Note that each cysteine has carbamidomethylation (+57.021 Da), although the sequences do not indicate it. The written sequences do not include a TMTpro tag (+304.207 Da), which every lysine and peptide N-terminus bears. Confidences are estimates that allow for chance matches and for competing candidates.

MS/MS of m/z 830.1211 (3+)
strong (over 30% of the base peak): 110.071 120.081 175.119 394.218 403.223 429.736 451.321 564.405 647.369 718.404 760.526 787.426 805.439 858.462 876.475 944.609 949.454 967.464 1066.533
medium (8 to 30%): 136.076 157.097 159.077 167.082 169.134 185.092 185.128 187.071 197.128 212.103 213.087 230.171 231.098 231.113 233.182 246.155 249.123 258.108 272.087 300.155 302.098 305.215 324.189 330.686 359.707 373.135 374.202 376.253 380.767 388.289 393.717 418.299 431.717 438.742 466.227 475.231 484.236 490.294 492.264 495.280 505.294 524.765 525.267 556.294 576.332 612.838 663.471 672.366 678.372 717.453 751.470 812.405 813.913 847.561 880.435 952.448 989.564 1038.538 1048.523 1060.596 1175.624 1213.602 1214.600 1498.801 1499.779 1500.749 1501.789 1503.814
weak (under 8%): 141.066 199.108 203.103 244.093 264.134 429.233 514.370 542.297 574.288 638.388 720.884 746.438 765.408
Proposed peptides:
#1 ANSTSDSVFTETPSPVLK: 99%
Modified residues: only the fixed ones; Elemental formula: C97[13C]14H180N22[15N]4O37; Matched intensity: 32%; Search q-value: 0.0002; Protein: Cdc42 effector protein 3 (CDC42EP3, Q9UKI2); Location: 87-104; Protein's organism: Homo sapiens; Observed mass: 2487.341 Da; Residues whose order the peaks leave open: S3-T4, T10-T12
Assignments:
120.081 → imm F
305.215 → cleaved tag
376.253 → b1
380.767 → y4^2
451.321 → y1
490.294 → b2
564.405 → y2
663.471 → y3
678.372 → b4
760.526 → y4
765.408 → b5
847.561 → y5
880.435 → b6
944.609 → y6
949.454 → b7-H2O
967.464 → b7
1038.538 → a8
1048.523 → b8-H2O
1066.533 → b8
1213.602 → b9
1214.600 → b9 isotope

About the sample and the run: Sample origin: Homo sapiens. Sample conditions: material: cells. Proteins were proteolysed with trypsin. MS/MS fragmentation: HCD.